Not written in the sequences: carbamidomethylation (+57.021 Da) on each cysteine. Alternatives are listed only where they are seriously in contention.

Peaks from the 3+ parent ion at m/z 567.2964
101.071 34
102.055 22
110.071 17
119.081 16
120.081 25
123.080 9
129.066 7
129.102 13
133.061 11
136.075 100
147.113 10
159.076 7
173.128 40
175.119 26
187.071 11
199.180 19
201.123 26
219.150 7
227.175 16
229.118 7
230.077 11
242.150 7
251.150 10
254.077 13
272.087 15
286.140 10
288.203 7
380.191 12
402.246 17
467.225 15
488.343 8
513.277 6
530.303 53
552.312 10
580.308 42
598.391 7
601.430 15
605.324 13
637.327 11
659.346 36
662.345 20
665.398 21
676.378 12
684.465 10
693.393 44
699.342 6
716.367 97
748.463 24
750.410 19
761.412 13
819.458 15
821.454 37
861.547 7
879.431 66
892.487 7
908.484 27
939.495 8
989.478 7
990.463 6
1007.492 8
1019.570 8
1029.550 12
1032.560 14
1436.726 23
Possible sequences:
1) SLEHLLQYGEQNIR [secure, 99%]
Chemical formula: C74H118N22O24; Theoretical neutral mass: 1698.8689 Da; Precursor error: -0.9 ppm; Intensity explained: 66%; Bonds covered: 11 of 13
Fragment matches:
101.071 34 immonium Q
102.055 22 immonium E
110.071 17 immonium H
119.081 16 unknown
120.081 25 unknown
123.080 9 unknown
129.066 7 unknown
129.102 13 unknown
133.061 11 unknown
136.075 100 immonium Y
147.113 10 unknown
159.076 7 int(GE-28)
173.128 40 a2
175.119 26 y1
187.071 11 int(GE)
199.180 19 int(LL-28)
201.123 26 b2
219.150 7 unknown
227.175 16 int(LL)
229.118 7 unknown
230.077 11 unknown
242.150 7 int(LQ)
251.150 10 int(HL)
254.077 13 unknown
272.087 15 unknown
286.140 10 unknown
288.203 7 y2
380.191 12 int(LEH)
402.246 17 y3
467.225 15 b4
488.343 8 unknown
513.277 6 y4-17
530.303 53 y4
552.312 10 a5
580.308 42 b5
598.391 7 unknown
601.430 15 unknown
605.324 13 unknown
637.327 11 unknown
659.346 36 y5
662.345 20 unknown
665.398 21 a6
676.378 12 unknown
684.465 10 unknown
693.393 44 b6
699.342 6 y6-17
716.367 97 y6
748.463 24 unknown
750.410 19 unknown
761.412 13 unknown
819.458 15 unknown
821.454 37 b7
861.547 7 unknown
879.431 66 y7
892.487 7 unknown
908.484 27 unknown
939.495 8 unknown
989.478 7 y8-18
990.463 6 y8-17
1007.492 8 y8
1019.570 8 unknown
1029.550 12 unknown
1032.560 14 unknown
1436.726 23 unknown

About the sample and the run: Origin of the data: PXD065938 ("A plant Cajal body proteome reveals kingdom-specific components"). The analysed material came from Nicotiana benthamiana. The sample: material: leaf nuclear fractions and isolated Cajal bodies; extract: fluorescence-activated sorted nuclei and particles, crosslink reversed; method: label-free, Orbitrap Exploris 480, top20 HCD; pooled peak list. Protease for the digest: trypsin. Multiply charged fragments may be listed at their singly charged m/z, since the data were charge-deconvoluted.